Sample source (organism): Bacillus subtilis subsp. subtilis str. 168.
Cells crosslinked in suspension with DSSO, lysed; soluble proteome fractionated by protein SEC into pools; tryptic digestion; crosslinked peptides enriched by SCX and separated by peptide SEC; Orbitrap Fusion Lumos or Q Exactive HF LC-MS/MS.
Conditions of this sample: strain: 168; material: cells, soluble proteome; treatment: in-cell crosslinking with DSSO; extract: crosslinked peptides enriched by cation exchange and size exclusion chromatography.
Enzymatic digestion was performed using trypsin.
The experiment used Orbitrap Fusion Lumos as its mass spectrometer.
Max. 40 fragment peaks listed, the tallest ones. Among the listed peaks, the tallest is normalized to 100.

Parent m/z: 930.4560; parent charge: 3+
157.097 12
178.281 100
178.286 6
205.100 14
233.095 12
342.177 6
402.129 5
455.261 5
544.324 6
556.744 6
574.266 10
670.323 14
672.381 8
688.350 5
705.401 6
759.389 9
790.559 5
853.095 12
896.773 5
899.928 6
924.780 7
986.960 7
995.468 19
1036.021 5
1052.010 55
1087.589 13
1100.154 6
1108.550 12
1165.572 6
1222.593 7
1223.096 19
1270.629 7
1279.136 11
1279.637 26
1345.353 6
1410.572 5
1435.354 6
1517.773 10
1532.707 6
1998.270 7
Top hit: TMLNNIIENNDGPFENSTIQHIFK (probable)
Molecular formula: C122H189N33O40S; Monoisotopic mass: 2788.3490 Da; Matched intensity: 61%; Backbone bonds with an ion: 11 of 23; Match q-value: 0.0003; Taxon: Bacillus subtilis; Measured neutral mass: 2788.346 Da; Residues whose order the peaks leave open: E8-D11, G12-E15, N16-I19, H21-K24
Fragment ions: 544.324 -> y4; 672.381 -> y5; 1087.589 -> y9; 1517.773 -> y13; 759.389 -> y13 2+; 995.468 -> y17 2+; 1052.010 -> y18 2+; 1108.550 -> y19 2+; 1165.572 -> y20 2+; 1222.593 -> y21 2+; 1279.136 -> y22 2+; 853.095 -> y22 3+; 896.773 -> y23 3+; 233.095 -> b2; 574.266 -> b5; 986.960 -> y17-NH3 2+; 1270.629 -> y22-NH3 2+; 670.323 -> b6-NH3; 205.100 -> a2; 924.780 -> precursor-NH3 3+; 342.177 -> internal LNN; 455.261 -> internal LNNI; 1223.096 -> y21 2+ 13C; 1279.637 -> y22 2+ 13C